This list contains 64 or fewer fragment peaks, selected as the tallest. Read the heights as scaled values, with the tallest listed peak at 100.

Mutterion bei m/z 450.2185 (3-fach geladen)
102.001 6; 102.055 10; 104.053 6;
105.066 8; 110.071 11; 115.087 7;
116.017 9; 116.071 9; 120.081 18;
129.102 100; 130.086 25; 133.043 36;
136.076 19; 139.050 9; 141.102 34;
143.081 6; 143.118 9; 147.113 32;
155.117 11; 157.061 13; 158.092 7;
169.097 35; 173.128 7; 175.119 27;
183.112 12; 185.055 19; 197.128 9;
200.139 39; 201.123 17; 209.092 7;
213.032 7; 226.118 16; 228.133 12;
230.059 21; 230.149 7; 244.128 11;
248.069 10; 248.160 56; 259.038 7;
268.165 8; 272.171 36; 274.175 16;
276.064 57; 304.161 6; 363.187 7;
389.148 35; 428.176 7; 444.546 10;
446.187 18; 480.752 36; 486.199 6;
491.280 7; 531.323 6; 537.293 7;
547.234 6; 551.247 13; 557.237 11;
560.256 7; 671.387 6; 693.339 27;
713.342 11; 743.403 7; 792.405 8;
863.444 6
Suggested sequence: C[Carbamidomethyl]DLPAVSDKDTK (prob. 99%)
Monoisotopic mass: 1347.6340 Da | Share of listed intensity explained: 50% | Bond coverage: 9 of 11 | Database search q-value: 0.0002 | Organism: Brugia malayi | Measured neutral mass: 1347.634 Da
Marked peaks: y2-NH3++ at 116.07, y1-H2O at 129.10, y1-NH3 at 130.09, a1 at 133.04, y1 at 147.11, y2-H2O at 230.15, a2 at 248.07, y2 at 248.16, int PAV at 268.17, b2 at 276.06, y3 at 363.19, b3 at 389.15, precursor-NH3+++ at 444.55, int SDKD at 446.19, y9++ at 480.75, b4 at 486.20, y4 at 491.28, y10++ at 537.29, b10++ at 551.25, b5 at 557.24, y6 at 693.34, y7 at 792.41, y8 at 863.44

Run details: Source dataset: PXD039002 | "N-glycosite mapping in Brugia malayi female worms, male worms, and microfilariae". Species sampled: Brugia malayi. Protease used: trypsin. Spectra were acquired on Q Exactive.